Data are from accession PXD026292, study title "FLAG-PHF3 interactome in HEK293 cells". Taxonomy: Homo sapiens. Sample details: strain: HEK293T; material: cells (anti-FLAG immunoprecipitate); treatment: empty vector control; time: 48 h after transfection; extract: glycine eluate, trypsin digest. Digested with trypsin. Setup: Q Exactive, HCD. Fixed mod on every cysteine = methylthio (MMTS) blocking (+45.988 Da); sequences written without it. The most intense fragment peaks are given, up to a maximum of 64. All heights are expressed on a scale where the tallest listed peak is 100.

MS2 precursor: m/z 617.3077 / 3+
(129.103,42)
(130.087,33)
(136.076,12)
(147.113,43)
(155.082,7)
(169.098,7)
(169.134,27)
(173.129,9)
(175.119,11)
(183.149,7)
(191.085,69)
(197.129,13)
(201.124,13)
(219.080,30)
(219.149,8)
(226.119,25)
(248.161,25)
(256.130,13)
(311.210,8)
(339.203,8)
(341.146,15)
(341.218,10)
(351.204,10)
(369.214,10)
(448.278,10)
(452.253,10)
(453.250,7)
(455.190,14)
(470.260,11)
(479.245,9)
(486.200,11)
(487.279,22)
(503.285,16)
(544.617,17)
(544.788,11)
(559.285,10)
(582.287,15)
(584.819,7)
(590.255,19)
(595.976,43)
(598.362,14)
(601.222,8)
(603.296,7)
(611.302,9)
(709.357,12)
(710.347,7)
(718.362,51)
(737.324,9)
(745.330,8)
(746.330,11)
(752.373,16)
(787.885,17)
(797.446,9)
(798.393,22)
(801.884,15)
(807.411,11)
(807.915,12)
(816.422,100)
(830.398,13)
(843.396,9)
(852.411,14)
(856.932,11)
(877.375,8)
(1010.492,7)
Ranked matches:
#1 M(+15.99)APVPLDDSNRPASLTK with a sodium ion in place of a proton (+21.982 Da) (unlocalised) (prob. 90%)
Protein match: Bcl-2-associated transcription factor 1 (BCLAF1, Q9NYF8) | Protein's organism: Homo sapiens
Peak identities:
129.103 y1-H2O
130.087 y1-NH3
147.113 y1
155.082 b2-CH4SO
169.098 internal-AP
169.134 internal-PV-CO
173.129 internal-SL-CO
191.085 a2
197.129 internal-PV
201.124 internal-SL
219.080 b2
248.161 y2
256.130 internal-PAS
351.204 b4-CH4SO
369.214 internal-PASL
448.278 y4
470.260 internal-PASLT
487.279 y9++
544.617 y15+++
544.788 y10++
595.976 prec-CH4SO+++
598.362 y6-H2O
611.302 prec-H2O+++
709.357 y13-H2O++
718.362 y13++
801.884 b15++
807.411 y15-H2O++
807.915 y15-NH3++
816.422 y15++
843.396 b16-H2O++
852.411 b16++
877.375 b8